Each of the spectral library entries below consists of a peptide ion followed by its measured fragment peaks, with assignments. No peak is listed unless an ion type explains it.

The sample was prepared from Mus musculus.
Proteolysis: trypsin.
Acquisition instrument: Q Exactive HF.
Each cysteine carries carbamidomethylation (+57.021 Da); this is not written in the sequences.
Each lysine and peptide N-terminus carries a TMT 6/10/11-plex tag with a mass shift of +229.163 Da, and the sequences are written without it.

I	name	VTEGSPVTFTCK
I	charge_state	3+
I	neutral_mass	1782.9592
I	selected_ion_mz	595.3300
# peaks
120.081;601 "F immonium"
169.134;189 "internal PV-CO"
197.129;82 "internal PV"
201.124;79 "internal VT"
221.129;260 "internal TF-CO"
230.171;767 "whole tag"
249.123;63 "internal TF"
268.658;64 "y(2)++"
280.166;161 "internal PVT-H2O"
298.176;63 "internal PVT"
301.244;133 "a(1)+"
329.239;226 "b(1)+"
376.276;583 "y(1)+"
430.287;135 "b(2)+"
531.339;65 "a(3)+"
536.308;592 "y(2)+"
559.330;251 "b(3)+"
616.351;402 "b(4)+"
637.355;460 "y(3)+"
675.389;390 "a(5)+"
685.372;557 "b(5)-H2O+"
703.384;1000 "b(5)+"
784.424;130 "y(4)+"
871.511;86 "a(7)+"
885.472;150 "y(5)+"
899.506;100 "b(7)+"
982.542;111 "b(8)-H2O+"
Estimated probability: 99%

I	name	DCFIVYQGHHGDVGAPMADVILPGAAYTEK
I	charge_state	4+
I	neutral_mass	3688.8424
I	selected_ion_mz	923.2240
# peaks
110.072;258 "H immonium"
120.081;125 "F immonium"
136.076;336 "Y immonium"
155.082;240 "internal PG"
201.106;183 "internal PM-CO"
226.119;363 "internal GAP"
229.101;191 "internal PM"
230.171;494 "whole tag"
297.156;192 "internal PGAA"
300.138;131 "internal APM"
345.197;106 "b(1)+"
376.276;481 "y(1)+"
415.165;670 "internal PMAD"
505.319;290 "y(2)+"
533.295;131 "y(8)++"
605.622;131 "b(14)+++"
606.367;490 "y(3)+"
652.297;195 "b(3)+"
743.860;147 "b(10)++"
765.383;287 "b(4)+"
769.431;384 "y(4)+"
772.372;112 "b(11)++"
829.885;414 "b(12)++"
840.469;243 "y(5)+"
864.450;300 "b(5)+"
879.418;192 "b(13)++"
907.930;588 "b(14)++"
934.444;104 "b(15)-H2O++"
943.448;1000 "b(15)++"
968.527;173 "y(7)+"
1027.514;112 "b(6)+"
1065.581;875 "y(8)+"
1150.527;298 "b(19)++"
1155.572;115 "b(7)+"
1212.596;113 "b(8)+"
1349.655;114 "b(9)+"
Estimated probability: 99%

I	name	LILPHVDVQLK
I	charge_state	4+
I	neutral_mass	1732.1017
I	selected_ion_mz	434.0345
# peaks
101.072;81 "Q immonium"
110.072;196 "H immonium"
207.125;84 "internal PH-CO"
230.171;266 "whole tag"
235.119;117 "internal PH"
315.260;22 "a(1)+"
334.187;18 "internal PHV"
343.255;134 "b(1)+"
352.161;45 "internal HVD"
359.249;17 "y(1)-NH3+"
376.276;876 "y(1)+"
402.271;353 "b(5)++"
428.343;20 "a(2)+"
449.215;149 "internal PHVD"
451.806;22 "b(6)++"
456.339;352 "b(2)+"
489.361;347 "y(2)+"
509.320;694 "b(7)++"
541.430;21 "a(3)+"
569.424;1000 "b(3)+"
600.391;90 "y(3)-NH3+"
666.477;120 "b(4)+"
803.536;47 "b(5)+"
Estimated probability: 99%

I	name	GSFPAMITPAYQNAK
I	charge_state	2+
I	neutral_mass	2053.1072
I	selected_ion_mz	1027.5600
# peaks
136.076;61 "Y immonium"
141.102;50 "internal PA-CO"
169.098;243 "internal PA"
230.171;1000 "whole tag"
259.197;52 "a(1)+"
287.192;167 "b(1)+"
300.138;157 "internal PAM"
332.161;60 "internal SFP"
346.229;264 "a(2)+"
374.224;636 "b(2)+"
376.276;375 "y(1)+"
413.223;55 "internal PAMI"
447.314;255 "y(2)+"
460.220;57 "internal PAYQ"
493.298;601 "a(3)+"
503.283;49 "b(3)-H2O+"
521.293;643 "b(3)+"
561.357;251 "y(3)+"
618.345;97 "b(4)+"
661.389;206 "a(5)+"
672.388;71 "y(4)-NH3+"
689.379;492 "b(5)+"
792.429;215 "a(6)+"
820.424;546 "b(6)+"
852.479;124 "y(5)+"
905.516;67 "a(7)+"
933.509;238 "b(7)+"
1003.541;74 "y(7)-NH3+"
1020.570;421 "y(7)+"
1034.556;166 "b(8)+"
1121.619;122 "y(8)+"
Estimated probability: 90%